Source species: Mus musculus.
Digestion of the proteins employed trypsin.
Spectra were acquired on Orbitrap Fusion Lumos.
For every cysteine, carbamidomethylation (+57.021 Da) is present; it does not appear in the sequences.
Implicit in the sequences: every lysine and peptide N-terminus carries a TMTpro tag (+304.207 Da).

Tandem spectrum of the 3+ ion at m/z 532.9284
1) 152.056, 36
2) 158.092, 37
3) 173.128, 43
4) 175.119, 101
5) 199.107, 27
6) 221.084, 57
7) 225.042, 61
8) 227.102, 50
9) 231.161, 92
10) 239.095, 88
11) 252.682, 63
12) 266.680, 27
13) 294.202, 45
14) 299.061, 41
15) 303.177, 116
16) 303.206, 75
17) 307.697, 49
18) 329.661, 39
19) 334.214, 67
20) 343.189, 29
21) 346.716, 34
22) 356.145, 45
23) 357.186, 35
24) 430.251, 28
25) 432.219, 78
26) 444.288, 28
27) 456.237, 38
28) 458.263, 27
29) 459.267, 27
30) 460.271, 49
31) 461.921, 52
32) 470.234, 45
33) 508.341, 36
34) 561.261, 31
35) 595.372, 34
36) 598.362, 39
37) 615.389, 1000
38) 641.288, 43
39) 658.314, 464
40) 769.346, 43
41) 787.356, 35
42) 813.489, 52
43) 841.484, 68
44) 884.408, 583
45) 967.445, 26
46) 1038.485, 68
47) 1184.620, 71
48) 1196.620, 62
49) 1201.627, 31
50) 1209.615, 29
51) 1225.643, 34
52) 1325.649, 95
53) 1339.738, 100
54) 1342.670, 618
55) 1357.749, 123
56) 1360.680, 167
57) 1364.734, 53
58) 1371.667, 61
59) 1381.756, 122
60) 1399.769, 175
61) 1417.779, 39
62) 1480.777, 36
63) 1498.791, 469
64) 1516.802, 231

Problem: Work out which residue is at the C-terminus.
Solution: R = arginine.

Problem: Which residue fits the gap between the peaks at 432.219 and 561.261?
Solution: They sit 129.042 apart, and that matches glutamate (E) (residue mass 129.043).

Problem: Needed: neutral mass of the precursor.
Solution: Neutral mass = 3 × (m/z − 1.00728) = 1595.763 Da.

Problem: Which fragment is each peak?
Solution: 175.119 is y1 +R, 303.177 is y3 +AG, 432.219 is y4 +E, 561.261 is y5 +E, 658.314 is y6 +P, 329.661 is y6++, 787.356 is y7 +E, 884.408 is y8 +P, 231.161 is b1++ +R, 266.680 is b2++ +A, 357.186 is b3++ +T[Phospho], 470.234 is b5++ +PE, 158.092 is y1-NH3, 641.288 is y6-NH3, 769.346 is y7-H2O, 967.445 is y9-H3PO4, 1038.485 is y10-H3PO4, 615.389 is b3-H3PO4, 841.484 is b5-H3PO4, 1196.620 is b8-H3PO4, 199.107 is int PE-CO, 227.102 is int PE, 356.145 is int EPE

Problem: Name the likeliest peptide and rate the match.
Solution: RAT[Phospho]PEPEEAGR 99%

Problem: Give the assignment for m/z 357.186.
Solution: That's b3++ at m/z 357.186, in other words the first 3 residues (RAT), charge 2+.

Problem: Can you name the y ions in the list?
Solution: y1, y3, y4, y5, y6, y7 and y8.

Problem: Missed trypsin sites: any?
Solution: Cleavage did not occur after R1; the total is 1.